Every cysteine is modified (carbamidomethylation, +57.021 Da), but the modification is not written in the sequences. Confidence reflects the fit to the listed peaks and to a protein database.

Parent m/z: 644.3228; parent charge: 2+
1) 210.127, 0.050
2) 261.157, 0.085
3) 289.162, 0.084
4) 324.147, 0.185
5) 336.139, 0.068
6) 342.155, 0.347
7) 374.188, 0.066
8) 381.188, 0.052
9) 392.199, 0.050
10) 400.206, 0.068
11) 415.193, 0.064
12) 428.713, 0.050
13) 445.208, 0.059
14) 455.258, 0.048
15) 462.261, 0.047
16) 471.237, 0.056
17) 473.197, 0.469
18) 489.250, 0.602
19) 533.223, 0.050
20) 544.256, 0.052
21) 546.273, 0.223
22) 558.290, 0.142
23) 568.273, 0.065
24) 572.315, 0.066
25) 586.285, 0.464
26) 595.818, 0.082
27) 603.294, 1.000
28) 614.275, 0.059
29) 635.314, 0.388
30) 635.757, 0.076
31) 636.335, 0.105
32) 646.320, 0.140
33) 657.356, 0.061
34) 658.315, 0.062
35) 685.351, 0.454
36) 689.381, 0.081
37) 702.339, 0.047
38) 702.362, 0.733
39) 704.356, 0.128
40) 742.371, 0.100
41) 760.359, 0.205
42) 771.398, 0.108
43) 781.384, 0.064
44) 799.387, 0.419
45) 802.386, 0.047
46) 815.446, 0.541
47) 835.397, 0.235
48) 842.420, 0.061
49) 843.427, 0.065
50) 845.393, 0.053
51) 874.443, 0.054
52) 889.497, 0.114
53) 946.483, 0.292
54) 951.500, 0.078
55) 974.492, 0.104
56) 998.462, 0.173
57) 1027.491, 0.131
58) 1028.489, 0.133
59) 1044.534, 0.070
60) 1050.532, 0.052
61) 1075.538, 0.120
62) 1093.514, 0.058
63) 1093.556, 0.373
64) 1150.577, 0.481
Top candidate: HGFMIVGGPMGGK, 0.99
Precursor mass error: +3.6 ppm
Share of listed intensity explained: 73%
Bonds covered: 10 of 12
Fragment assignments:
1) 210.127, 0.050 ?
2) 261.157, 0.085 y3+
3) 289.162, 0.084 ?
4) 324.147, 0.185 b3-H2O+
5) 336.139, 0.068 int GFM
6) 342.155, 0.347 b3+
7) 374.188, 0.066 y4-H2O+
8) 381.188, 0.052 ?
9) 392.199, 0.050 y4+
10) 400.206, 0.068 ?
11) 415.193, 0.064 ?
12) 428.713, 0.050 ?
13) 445.208, 0.059 ?
14) 455.258, 0.048 ?
15) 462.261, 0.047 ?
16) 471.237, 0.056 ?
17) 473.197, 0.469 b4+
18) 489.250, 0.602 y5+
19) 533.223, 0.050 ?
20) 544.256, 0.052 ?
21) 546.273, 0.223 y6+
22) 558.290, 0.142 a5+
23) 568.273, 0.065 b5-H2O+
24) 572.315, 0.066 ?
25) 586.285, 0.464 b5+
26) 595.818, 0.082 ?
27) 603.294, 1.000 y7+
28) 614.275, 0.059 ?
29) 635.314, 0.388 parent-H2O++
30) 635.757, 0.076 ?
31) 636.335, 0.105 ?
32) 646.320, 0.140 ?
33) 657.356, 0.061 a6+
34) 658.315, 0.062 ?
35) 685.351, 0.454 b6+
36) 689.381, 0.081 ?
37) 702.339, 0.047 ?
38) 702.362, 0.733 y8+
39) 704.356, 0.128 ?
40) 742.371, 0.100 b7+
41) 760.359, 0.205 ?
42) 771.398, 0.108 a8+
43) 781.384, 0.064 b8-H2O+
44) 799.387, 0.419 b8+
45) 802.386, 0.047 ?
46) 815.446, 0.541 y9+
47) 835.397, 0.235 ?
48) 842.420, 0.061 ?
49) 843.427, 0.065 ?
50) 845.393, 0.053 ?
51) 874.443, 0.054 ?
52) 889.497, 0.114 ?
53) 946.483, 0.292 y10+
54) 951.500, 0.078 ?
55) 974.492, 0.104 ?
56) 998.462, 0.173 ?
57) 1027.491, 0.131 b10+
58) 1028.489, 0.133 b10+ isotope
59) 1044.534, 0.070 ?
60) 1050.532, 0.052 ?
61) 1075.538, 0.120 ?
62) 1093.514, 0.058 ?
63) 1093.556, 0.373 y11+
64) 1150.577, 0.481 y12+

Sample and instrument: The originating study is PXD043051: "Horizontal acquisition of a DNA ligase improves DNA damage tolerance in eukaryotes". The sample under study is from Adineta vaga. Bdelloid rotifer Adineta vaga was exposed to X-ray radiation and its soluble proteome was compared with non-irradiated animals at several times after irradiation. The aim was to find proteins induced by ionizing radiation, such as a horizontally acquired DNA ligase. Proteins were digested with trypsin. These spectra were measured on timsTOF Pro.